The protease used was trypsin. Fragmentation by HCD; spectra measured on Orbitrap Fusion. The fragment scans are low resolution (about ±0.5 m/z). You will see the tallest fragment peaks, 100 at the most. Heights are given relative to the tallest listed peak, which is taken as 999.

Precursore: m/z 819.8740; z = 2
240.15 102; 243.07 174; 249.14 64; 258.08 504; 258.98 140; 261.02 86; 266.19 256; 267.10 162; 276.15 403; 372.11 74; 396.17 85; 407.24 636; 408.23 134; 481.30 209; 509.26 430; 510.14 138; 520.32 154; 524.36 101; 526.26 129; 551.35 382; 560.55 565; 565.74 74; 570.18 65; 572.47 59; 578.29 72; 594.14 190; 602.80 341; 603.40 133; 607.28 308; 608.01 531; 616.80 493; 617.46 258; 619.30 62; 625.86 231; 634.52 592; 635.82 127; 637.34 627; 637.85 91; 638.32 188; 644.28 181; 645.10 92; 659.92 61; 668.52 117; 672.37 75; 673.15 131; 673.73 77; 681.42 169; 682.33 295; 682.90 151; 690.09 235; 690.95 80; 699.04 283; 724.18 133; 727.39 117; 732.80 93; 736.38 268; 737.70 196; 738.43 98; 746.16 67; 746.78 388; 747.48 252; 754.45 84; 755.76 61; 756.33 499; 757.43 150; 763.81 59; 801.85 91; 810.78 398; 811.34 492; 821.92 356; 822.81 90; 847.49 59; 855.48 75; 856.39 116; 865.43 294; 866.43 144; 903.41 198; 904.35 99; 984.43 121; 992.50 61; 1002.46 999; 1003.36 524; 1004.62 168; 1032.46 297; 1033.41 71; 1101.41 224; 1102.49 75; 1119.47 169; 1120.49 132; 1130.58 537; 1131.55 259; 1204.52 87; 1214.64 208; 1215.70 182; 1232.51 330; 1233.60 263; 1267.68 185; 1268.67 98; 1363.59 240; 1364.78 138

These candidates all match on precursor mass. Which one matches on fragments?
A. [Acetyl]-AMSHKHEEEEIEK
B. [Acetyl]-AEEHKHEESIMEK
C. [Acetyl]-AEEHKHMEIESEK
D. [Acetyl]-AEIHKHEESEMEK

Option: B; peptide: [Acetyl]-AEEHKHEESIMEK.

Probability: 99%
Explained peaks: y2 = 276.15, y3 = 407.24, y4 = 520.32, y5 = 607.28, y6 = 736.38, y7 = 865.43, y8 = 1002.46, y9 = 1130.58, y9 2+ = 565.74, y10 = 1267.68, y10 2+ = 634.52, y11 2+ = 699.04, b2 = 243.07, b3 = 372.11, b4 = 509.26, b5 = 637.34, b7 = 903.41, b8 = 1032.46, b9 = 1119.47, b9 2+ = 560.55, b10 = 1232.51, b10 2+ = 616.80, b11 = 1363.59, y7-H2O = 847.49, y8-H2O = 984.43, b5-H2O = 619.30, b6-H2O = 756.33, b9-H2O = 1101.41, b10-H2O = 1214.64, a4 = 481.30, precursor-H2O 2+ = 811.34, y3 isotope = 408.23, b4 isotope = 510.14, b6-H2O isotope = 757.43, y7 isotope = 866.43, b7 isotope = 904.35, y8 isotope = 1003.36, b8 isotope = 1033.41, b9 isotope = 1120.49, y9 isotope = 1131.55, b10-H2O isotope = 1215.70, b10 isotope = 1233.60, y10 isotope = 1268.67, b11 isotope = 1364.78